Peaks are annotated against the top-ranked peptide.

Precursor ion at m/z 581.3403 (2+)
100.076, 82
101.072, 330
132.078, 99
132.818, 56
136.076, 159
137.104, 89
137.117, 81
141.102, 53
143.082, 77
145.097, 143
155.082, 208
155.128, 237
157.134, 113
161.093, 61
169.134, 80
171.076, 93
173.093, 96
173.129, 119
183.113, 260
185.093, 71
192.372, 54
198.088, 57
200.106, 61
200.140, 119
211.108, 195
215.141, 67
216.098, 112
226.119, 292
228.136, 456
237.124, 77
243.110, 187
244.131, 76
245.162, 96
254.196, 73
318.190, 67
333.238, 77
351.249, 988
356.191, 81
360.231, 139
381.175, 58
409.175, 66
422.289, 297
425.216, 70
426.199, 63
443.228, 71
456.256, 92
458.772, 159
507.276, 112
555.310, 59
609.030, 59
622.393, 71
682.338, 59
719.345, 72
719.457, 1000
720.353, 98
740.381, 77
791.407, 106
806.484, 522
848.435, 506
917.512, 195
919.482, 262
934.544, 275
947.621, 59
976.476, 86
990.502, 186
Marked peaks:
y1 +K[Label:13C(6)15N(2)]	155.128
y2 +V	254.196
y3 +P	351.249
y4 +A	422.289
y6 +SL	622.393
y7 +P	719.457
y7(2+)	360.231
y8 +S	806.484
y9 +Q	934.544
b2 +LN	228.136
b3 +Q	356.191
b4 +S	443.228
b7 +PSL	740.381
y1-H2O	137.117
y3-H2O	333.238
y9-NH3	917.512
y9-H2O(2+)	458.772
b2-NH3	211.108
b4-H2O	425.216
b4-NH3	426.199
a2	200.140
internal-SP	185.093
internal-QS-H2O	198.088
internal-QS	216.098
internal-NQ	243.110
imm Q	101.072
Possible sequences:
* LNQSPSLAPVK[Label:13C(6)15N(2)]: 99%
PTMs: a heavy SILAC label on K11
Precursor mass error: +1.4 ppm
Share of listed intensity explained: 57%
Order taken from the database: L1-N2, S6-L7

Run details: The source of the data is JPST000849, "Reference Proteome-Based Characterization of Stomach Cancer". Sample: Homo sapiens. Experimental condition: strain: MKN-74; material: cells; health: stomach cancer; fraction: fraction 7. For digestion, trypsin was used. How were the spectra acquired? On Q Exactive, using HCD.